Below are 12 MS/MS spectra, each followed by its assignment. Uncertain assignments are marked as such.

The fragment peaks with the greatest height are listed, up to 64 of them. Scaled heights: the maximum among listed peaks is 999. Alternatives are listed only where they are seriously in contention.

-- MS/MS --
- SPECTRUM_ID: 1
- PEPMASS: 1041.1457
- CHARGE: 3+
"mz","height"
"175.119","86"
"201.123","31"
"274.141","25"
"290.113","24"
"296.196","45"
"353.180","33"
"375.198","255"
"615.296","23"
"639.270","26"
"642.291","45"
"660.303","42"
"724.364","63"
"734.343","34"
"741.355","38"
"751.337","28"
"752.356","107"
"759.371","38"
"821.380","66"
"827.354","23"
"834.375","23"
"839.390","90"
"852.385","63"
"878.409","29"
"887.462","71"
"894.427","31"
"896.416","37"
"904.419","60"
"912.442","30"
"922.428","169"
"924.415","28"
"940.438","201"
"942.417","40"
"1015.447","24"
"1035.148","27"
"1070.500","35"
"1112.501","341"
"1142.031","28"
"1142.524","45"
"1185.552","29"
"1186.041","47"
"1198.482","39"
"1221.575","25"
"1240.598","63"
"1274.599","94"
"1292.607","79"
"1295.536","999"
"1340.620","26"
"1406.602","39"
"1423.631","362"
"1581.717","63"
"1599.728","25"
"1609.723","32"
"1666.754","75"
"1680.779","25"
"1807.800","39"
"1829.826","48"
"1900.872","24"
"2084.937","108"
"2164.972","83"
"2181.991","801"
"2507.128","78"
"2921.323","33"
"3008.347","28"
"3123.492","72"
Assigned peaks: none
Proposed sequence: not identified
Measured neutral mass: 3120.415 Da

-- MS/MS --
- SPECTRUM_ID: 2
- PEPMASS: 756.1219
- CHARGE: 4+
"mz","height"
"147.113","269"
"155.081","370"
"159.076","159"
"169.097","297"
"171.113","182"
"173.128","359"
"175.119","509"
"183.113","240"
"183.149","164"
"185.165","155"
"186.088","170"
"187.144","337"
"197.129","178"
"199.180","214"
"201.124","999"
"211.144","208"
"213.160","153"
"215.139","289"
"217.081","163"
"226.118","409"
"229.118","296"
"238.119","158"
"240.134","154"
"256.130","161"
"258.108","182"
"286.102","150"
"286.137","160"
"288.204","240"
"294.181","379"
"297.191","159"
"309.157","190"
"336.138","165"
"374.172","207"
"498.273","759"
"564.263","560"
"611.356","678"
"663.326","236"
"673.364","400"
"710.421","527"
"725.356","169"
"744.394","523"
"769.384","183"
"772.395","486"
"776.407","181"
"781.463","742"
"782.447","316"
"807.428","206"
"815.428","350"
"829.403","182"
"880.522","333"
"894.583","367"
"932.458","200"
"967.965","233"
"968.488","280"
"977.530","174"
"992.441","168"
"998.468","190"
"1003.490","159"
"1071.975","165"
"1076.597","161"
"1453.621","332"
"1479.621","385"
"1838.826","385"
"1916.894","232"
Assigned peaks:
y1 147.113
b2 159.076
internal GPA 226.118
b3-H2O 238.119
internal PAA 240.134
b3 256.130
y2 294.181
b4-H2O 309.157
y4 498.273
y5 611.356
y6 710.421
y13++ 725.356
y7 781.463
y8 880.522
y17++ 932.458
y18++ 967.965
b11-H2O 998.468
y19++ 1003.490
b19 1838.826
Proposed sequence: TGPAATTLSDTAAAETLIDSSEVAVIGFFK and a potassium ion in place of a proton (+37.956 Da), position not fixed by the fragments, 40%
Measured neutral mass: 3020.458 Da

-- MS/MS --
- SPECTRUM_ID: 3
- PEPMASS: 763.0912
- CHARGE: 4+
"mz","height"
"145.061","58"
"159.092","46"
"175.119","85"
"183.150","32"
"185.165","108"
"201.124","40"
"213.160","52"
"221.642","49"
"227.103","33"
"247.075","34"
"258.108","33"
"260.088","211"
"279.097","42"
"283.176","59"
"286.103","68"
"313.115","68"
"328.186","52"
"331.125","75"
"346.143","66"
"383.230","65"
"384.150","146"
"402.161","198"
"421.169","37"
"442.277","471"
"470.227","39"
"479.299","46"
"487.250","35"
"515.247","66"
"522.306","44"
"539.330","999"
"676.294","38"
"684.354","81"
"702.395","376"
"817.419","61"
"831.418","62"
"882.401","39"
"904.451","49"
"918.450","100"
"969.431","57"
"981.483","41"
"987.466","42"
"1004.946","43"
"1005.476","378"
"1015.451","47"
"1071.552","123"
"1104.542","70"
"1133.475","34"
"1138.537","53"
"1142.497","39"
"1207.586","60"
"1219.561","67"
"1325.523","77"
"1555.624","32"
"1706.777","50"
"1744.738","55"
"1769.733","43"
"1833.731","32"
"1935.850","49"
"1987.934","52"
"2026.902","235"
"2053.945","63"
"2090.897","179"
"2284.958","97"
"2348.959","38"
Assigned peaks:
b2 145.061
y1 175.119
internal IV-CO 185.165
internal IV 213.160
y4++ 221.642
internal DAA 258.108
b3 260.088
internal DY 279.097
internal PGK 283.176
b4-H2O 313.115
b4 331.125
b5-H2O 384.150
b5 402.161
y4 442.277
a6 487.250
b6 515.247
y5-NH3 522.306
y5 539.330
y6 702.395
y7 817.419
y8 904.451
y15-CH4SO 1706.777
Proposed sequence: SGDAAIVDMVPGKPM(ox)C(cam)VESFSDYPPLGR and a calcium ion in place of two protons (+37.947 Da), position not fixed by the fragments, 25% / SGDAAIVDM(ox)VPGKPMC(cam)VESFSDYPPLGR plus a calcium ion in place of two protons (+37.947 Da), site not determined, 15%
Too few site-determining ions to place the modification firmly.
Measured neutral mass: 3048.336 Da

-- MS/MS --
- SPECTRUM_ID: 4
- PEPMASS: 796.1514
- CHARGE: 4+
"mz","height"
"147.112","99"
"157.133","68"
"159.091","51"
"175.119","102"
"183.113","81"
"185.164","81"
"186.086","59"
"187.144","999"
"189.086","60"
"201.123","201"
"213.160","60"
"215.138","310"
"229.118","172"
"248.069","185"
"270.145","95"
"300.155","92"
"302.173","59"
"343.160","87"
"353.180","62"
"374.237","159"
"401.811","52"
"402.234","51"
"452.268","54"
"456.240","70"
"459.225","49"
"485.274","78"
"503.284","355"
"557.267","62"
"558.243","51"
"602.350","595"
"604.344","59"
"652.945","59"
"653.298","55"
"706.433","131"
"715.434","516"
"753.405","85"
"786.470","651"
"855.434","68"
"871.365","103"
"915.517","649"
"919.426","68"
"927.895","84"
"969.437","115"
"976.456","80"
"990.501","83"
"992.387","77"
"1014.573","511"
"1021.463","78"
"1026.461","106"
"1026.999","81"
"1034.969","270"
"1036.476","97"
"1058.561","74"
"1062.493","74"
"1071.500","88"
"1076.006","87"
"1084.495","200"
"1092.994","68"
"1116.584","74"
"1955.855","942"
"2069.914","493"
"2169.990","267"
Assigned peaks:
y1 147.112
internal LS-H2O 183.113
internal LV-CO 185.164
a2 187.144
internal ST 189.086
internal LS 201.123
internal LV 213.160
b2 215.138
internal VE 229.118
internal SC(cam) 248.069
internal VEA 300.155
b3 302.173
internal VEN 343.160
y3 374.237
internal IVEN 456.240
y4-H2O 485.274
y4 503.284
b5-H2O 557.267
y5 602.350
y6 715.434
y7 786.470
y8 915.517
b19-H2O++ 969.437
y9 1014.573
b20++ 1034.969
y20++ 1058.561
b21++ 1084.495
b19 1955.855
Proposed sequence: TLSC(cam)LSTSTDAASVVHSTDLVVEAIVENLK + a sodium ion in place of a proton (+21.982 Da) (site open), 40%
Measured neutral mass: 3180.576 Da

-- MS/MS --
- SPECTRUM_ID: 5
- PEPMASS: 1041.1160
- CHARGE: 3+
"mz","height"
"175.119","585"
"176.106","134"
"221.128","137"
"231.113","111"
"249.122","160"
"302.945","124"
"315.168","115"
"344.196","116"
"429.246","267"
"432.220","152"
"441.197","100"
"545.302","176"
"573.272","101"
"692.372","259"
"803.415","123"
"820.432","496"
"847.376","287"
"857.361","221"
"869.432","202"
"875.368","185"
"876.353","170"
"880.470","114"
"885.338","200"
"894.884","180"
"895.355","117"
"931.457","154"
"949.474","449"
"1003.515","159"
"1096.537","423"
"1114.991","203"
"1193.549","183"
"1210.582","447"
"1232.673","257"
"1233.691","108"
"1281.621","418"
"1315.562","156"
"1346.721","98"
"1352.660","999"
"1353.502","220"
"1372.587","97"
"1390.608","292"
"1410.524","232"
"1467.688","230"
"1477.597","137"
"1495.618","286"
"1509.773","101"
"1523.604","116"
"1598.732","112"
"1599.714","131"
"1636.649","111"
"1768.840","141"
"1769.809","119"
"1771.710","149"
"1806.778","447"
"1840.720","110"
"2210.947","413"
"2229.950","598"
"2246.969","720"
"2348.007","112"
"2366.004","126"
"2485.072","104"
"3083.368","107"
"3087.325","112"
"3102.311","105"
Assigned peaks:
y1 175.119
a2 221.128
b2-H2O 231.113
b2 249.122
b3-H2O 344.196
y3 432.220
y4 545.302
y5 692.372
y6 820.432
a7 847.376
b7-H2O 857.361
b7 875.368
b15++ 885.338
y7-H2O 931.457
y7 949.474
y8 1096.537
y19-H2O++ 1114.991
y9-NH3 1193.549
y9 1210.582
y10 1281.621
y11 1352.660
b11 1353.502
b12 1410.524
y12 1467.688
a13 1495.618
b13 1523.604
y13 1598.732
b14-H2O 1636.649
y15 1768.840
b16 1840.720
y19-NH3 2229.950
y19 2246.969
y20-H2O 2366.004
y21 2485.072
Proposed sequence: FTLDC(cam)THPVEDGIMDAANFEQFLQER plus a calcium ion in place of two protons (+37.947 Da), site not determined, 90%
Protein's organism: Cricetulus griseus
Measured neutral mass: 3120.326 Da

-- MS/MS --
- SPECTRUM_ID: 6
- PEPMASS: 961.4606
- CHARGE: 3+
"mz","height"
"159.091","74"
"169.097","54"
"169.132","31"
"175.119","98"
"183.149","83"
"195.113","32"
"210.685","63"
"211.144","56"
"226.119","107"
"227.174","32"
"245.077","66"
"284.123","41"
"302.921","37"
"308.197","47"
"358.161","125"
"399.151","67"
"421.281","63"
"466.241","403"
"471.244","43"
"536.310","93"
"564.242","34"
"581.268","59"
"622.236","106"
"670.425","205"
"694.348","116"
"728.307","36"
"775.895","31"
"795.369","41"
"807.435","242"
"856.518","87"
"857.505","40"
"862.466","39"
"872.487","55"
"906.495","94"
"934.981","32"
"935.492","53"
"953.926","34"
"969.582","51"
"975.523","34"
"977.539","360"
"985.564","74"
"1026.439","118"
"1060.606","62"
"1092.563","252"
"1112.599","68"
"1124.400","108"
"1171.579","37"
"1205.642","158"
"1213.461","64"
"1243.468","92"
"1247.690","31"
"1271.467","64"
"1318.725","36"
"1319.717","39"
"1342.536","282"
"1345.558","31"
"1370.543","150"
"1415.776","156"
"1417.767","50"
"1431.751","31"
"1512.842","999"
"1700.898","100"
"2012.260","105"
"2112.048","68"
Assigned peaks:
y1 175.119
internal PL-CO 183.149
internal PP 195.113
internal PL 211.144
internal PQ 226.119
internal LL 227.174
internal PPL 308.197
internal PPLL 421.281
y3 466.241
internal PPLLD 536.310
y4-NH3 564.242
y4 581.268
y5 694.348
y6 807.435
y7 906.495
y8 977.539
y9 1092.563
b10 1124.400
y10 1205.642
a11 1243.468
b11 1271.467
y11 1318.725
a12 1342.536
b12 1370.543
y12 1415.776
y13 1512.842
Proposed sequence: SNDPQMVAENFVPPLLDAVLIDYQR + a calcium ion in place of two protons (+37.947 Da) (site open), 90%
Measured neutral mass: 2881.360 Da

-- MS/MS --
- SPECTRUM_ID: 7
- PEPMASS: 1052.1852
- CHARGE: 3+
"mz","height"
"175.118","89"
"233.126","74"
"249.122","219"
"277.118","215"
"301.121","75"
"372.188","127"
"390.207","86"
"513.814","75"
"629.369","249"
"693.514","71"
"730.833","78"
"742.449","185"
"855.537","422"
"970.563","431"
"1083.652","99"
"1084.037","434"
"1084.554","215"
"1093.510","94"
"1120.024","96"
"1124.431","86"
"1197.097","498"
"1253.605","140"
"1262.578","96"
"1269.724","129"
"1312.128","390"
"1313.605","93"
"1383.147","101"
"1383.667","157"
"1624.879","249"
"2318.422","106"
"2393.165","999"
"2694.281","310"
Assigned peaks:
y1 175.118
a2 249.122
b2 277.118
b3-H2O 372.188
b3 390.207
y6 629.369
y7 742.449
y8 855.537
y9 970.563
y10 1083.652
y20++ 1084.037
y22++ 1197.097
b12 1253.605
y11 1269.724
y24++ 1312.128
y26++ 1383.147
y22 2393.165
y25 2694.281
Proposed sequence: EFLAATEPEPAPAPAPEEWLDILGNGLLR with a calcium ion in place of two protons (+37.947 Da); the site is not settled, 90%
Protein's organism: Cricetulus griseus
Measured neutral mass: 3153.534 Da

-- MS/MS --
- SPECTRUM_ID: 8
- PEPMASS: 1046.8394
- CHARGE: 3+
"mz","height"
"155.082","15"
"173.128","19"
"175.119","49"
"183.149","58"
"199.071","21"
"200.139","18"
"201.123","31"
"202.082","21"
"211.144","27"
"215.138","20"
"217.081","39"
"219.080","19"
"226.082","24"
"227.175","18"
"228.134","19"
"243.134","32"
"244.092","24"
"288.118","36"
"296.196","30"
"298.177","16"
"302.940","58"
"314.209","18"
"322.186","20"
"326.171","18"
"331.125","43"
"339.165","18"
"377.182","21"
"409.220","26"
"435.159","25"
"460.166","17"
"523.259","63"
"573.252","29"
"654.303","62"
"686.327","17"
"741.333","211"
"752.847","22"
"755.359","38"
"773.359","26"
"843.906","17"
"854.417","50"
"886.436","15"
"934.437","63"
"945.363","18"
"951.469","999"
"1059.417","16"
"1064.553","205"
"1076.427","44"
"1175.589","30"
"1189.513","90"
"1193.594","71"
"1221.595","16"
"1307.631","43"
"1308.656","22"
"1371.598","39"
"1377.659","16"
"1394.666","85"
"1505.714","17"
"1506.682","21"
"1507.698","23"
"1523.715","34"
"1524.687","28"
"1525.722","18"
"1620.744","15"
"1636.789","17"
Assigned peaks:
internal LS-CO 173.128
y1 175.119
internal LP-CO 183.149
b2-H2O 199.071
internal NL-CO 200.139
internal LS 201.123
internal SN 202.082
internal LP 211.144
internal LE-CO 215.138
b2 217.081
internal AM(ox) 219.080
internal NE-H2O 226.082
internal IL 227.175
internal NL 228.134
internal LE 243.134
internal NE 244.092
b3 288.118
internal ILS-H2O 296.196
internal PLS 298.177
internal ILS 314.209
y2 322.186
internal ESN 331.125
y3 409.220
b4 435.159
internal ESNE 460.166
y4 523.259
y5 654.303
y6 741.333
y7 854.417
y8-NH3 934.437
b9-NH3 945.363
y8 951.469
y9 1064.553
b10 1076.427
y10-H2O 1175.589
b11 1189.513
y10 1193.594
y11 1307.631
y12-NH3 1377.659
y12 1394.666
y13-H2O 1505.714
y13-NH3 1506.682
y13 1523.715
y14 1636.789
Proposed sequence: SEAM(ox)N(deam)GNLQNILSLLESNELPLSMNSFR, 75% / SEAM(ox)NGN(deam)LQNILSLLESNELPLSMNSFR, 15%
Too few site-determining ions to place the modification firmly.
Protein's organism: Cricetulus griseus
Measured neutral mass: 3137.496 Da

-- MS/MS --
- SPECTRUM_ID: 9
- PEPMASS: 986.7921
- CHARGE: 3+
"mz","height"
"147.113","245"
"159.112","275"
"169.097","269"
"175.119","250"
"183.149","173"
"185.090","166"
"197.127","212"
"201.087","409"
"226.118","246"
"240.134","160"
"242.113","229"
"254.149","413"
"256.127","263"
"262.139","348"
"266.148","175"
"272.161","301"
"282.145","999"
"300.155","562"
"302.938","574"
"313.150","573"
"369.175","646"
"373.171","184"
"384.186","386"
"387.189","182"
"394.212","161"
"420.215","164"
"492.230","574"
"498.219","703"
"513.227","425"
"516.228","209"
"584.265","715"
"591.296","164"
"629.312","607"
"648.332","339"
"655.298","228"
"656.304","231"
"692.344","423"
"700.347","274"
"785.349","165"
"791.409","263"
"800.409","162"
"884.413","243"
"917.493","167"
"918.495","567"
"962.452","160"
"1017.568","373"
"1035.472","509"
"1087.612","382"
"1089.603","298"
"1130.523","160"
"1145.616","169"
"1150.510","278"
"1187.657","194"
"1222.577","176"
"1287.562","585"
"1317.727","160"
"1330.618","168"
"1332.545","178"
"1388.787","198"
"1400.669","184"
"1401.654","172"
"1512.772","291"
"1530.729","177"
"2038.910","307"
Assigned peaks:
y1 147.113
b3-H2O 240.134
internal SAL-H2O 254.149
y2 262.139
internal SAL 272.161
y3-H2O 373.171
y4 492.230
y5 591.296
y6 692.344
y7 791.409
b17++ 962.452
y9 1035.472
y10 1150.510
y11 1287.562
b12 1332.545
y12 1400.669
b18 2038.910
Proposed sequence: ASVSELAC(cam)IY(ph)SALILHDDEVTVTEDK, 50% / ASVS(ph)ELAC(cam)IYSALILHDDEVTVTEDK, 15% / ASVSELAC(cam)IYS(ph)ALILHDDEVTVTEDK, 10% / AS(ph)VSELAC(cam)IYSALILHDDEVTVTEDK, 10%
Too few site-determining ions to place the modification firmly.
Protein's organism: Cricetulus griseus
Measured neutral mass: 2957.354 Da

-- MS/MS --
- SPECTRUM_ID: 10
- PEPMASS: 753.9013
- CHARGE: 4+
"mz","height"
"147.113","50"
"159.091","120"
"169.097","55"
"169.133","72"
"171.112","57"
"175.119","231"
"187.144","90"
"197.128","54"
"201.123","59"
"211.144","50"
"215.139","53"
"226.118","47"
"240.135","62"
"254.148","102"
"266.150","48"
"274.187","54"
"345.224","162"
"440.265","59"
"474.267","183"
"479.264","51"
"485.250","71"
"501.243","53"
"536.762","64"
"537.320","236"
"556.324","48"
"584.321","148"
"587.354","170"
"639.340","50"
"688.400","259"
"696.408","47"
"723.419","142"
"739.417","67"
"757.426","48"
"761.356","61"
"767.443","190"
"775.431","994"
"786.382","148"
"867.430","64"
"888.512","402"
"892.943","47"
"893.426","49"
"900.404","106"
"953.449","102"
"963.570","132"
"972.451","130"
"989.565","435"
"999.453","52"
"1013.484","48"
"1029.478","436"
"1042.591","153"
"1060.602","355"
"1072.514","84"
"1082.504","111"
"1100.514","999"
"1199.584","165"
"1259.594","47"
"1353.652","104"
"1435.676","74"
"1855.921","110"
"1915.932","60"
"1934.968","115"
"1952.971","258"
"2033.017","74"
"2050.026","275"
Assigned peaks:
y1 175.119
internal PAA 240.135
internal PPA 266.150
y4 440.265
internal PPAAAA 479.264
y5 537.320
b8 696.408
y7 723.419
b9 767.443
y15++ 786.382
y18++ 892.943
b11 963.570
b12-H2O 1042.591
b12 1060.602
y19 1855.921
y20-H2O 1934.968
y20 1952.971
y21-NH3 2033.017
y21 2050.026
Proposed sequence: KPAAGLSAAPVPPAAAAPLLDLGSDSVPPAPR with a calcium ion in place of two protons (+37.947 Da); the site is not settled, 40%
Measured neutral mass: 3011.576 Da

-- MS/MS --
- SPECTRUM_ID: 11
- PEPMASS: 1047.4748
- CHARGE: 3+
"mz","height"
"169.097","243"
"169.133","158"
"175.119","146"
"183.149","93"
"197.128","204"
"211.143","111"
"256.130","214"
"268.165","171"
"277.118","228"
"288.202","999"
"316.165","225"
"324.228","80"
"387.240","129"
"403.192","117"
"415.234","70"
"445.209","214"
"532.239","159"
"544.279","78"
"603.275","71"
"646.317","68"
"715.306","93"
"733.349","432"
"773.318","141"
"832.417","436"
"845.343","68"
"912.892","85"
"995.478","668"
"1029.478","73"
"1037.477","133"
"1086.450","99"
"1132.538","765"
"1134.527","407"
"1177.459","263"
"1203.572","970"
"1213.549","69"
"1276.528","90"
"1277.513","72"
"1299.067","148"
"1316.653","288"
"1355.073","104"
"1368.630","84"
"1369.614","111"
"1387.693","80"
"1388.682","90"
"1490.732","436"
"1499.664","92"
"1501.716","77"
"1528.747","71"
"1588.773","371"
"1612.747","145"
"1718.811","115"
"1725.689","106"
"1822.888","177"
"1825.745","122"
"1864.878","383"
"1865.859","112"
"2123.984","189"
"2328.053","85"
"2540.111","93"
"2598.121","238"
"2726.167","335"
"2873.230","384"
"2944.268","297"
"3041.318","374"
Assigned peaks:
internal PA 169.097
a2 169.133
y1 175.119
b2 197.128
b3 268.165
internal FE 277.118
y2 288.202
internal PAF 316.165
a4 387.240
b4 415.234
internal PAFE 445.209
b5 544.279
y5 646.317
y6 733.349
y7 832.417
y8 995.478
y9 1132.538
b11 1177.459
y10 1203.572
b12 1276.528
y23++ 1299.067
y11 1316.653
y24-NH3++ 1355.073
y12 1387.693
y13 1501.716
y14 1588.773
y16 1864.878
y18 2123.984
y20 2328.053
y22 2540.111
y24 2726.167
y25 2873.230
y26 2944.268
y27 3041.318
Proposed sequence: VPAFEGDD(-h2o)GFC(cam)VFESNAIAHYVSNEDLR, 45% / VPAFEGD(-h2o)DGFC(cam)VFESNAIAHYVSNEDLR, 45%
Too few site-determining ions to place the modification firmly.
Measured neutral mass: 3139.403 Da

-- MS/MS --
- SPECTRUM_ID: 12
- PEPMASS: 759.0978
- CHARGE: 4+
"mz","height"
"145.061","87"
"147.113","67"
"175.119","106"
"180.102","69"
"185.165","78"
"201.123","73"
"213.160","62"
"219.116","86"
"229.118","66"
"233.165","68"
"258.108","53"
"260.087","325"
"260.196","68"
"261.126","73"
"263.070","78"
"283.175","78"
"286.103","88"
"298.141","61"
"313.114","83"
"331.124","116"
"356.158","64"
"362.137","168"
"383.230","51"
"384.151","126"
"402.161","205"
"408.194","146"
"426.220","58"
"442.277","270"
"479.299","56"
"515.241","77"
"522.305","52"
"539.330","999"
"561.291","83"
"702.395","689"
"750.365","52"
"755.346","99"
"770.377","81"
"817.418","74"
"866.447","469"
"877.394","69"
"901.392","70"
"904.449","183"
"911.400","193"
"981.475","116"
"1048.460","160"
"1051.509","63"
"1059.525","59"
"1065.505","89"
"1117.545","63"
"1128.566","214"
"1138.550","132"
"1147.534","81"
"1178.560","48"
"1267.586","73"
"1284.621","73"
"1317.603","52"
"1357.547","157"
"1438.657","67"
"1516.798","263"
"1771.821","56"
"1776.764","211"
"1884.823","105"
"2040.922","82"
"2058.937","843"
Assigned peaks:
b2 145.061
y1 175.119
internal IV-CO 185.165
internal IV 213.160
internal DAA 258.108
b3 260.087
internal DM(ox) 263.070
internal PGK 283.175
b4-H2O 313.114
b4 331.124
internal VDM(ox) 362.137
b5-H2O 384.151
b5 402.161
y4 442.277
b6 515.241
y5-NH3 522.305
y5 539.330
y6 702.395
y7 817.418
y8 904.449
y9 1051.509
y10 1138.550
y15 1776.764
y18-H2O 2040.922
y18 2058.937
Proposed sequence: SGDAAIVDM(ox)VPGKPMC(cam)VESFSDYPPLGR + a sodium ion in place of a proton (+21.982 Da) (site open), 85%
Measured neutral mass: 3032.362 Da

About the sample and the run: Source species: Cricetulus griseus. The enzyme used for digestion was trypsin. What were the spectra measured on? Q Exactive HF. These are deconvoluted peaks, so an ion of higher charge, the precursor included, can appear at its 1+ m/z.